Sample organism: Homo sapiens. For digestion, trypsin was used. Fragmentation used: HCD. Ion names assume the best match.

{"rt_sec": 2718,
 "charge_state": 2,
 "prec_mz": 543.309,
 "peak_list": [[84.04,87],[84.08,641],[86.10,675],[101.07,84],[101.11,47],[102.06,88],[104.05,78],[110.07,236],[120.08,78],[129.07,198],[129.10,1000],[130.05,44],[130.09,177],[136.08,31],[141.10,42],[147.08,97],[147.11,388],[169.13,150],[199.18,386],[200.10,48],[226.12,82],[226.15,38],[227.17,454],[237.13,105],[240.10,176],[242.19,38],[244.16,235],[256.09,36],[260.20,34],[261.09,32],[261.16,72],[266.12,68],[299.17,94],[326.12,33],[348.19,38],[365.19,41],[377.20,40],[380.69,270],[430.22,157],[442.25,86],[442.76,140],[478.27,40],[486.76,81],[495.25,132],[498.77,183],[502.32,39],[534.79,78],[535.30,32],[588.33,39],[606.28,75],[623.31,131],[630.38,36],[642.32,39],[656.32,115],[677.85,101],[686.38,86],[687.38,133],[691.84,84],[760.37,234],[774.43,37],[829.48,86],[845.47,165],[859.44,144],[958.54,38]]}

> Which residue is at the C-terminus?
Lysine, written K.

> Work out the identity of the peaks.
[(147.11, "y1 +K"), (261.16, "y2 +N"), (348.19, "y3 +S"), (495.25, "y4 +F"), (623.31, "y5 +Q"), (760.37, "y6 +H"), (380.69, "y6^2"), (859.44, "y7 +V"), (430.22, "y7^2"), (486.76, "y8^2 +L"), (227.17, "b2 +LL"), (129.10, "y1-18"), (130.09, "y1-17"), (606.28, "y5-17"), (199.18, "a2"), (534.79, "precursor-17^2"), (237.13, "internal-VH"), (266.12, "internal-HQ"), (365.19, "internal-VHQ"), (84.04, "imm Q-17"), (84.08, "imm K-17"), (86.10, "imm L/I"), (101.07, "imm Q"), (101.11, "imm K"), (110.07, "imm H"), (120.08, "imm F")]

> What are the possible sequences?
LLVHQFSNK
Confidence: high, 99%

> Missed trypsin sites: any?
None present.

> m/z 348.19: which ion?
m/z 348.19: y3, the last 3 residues (SNK), charge 1+.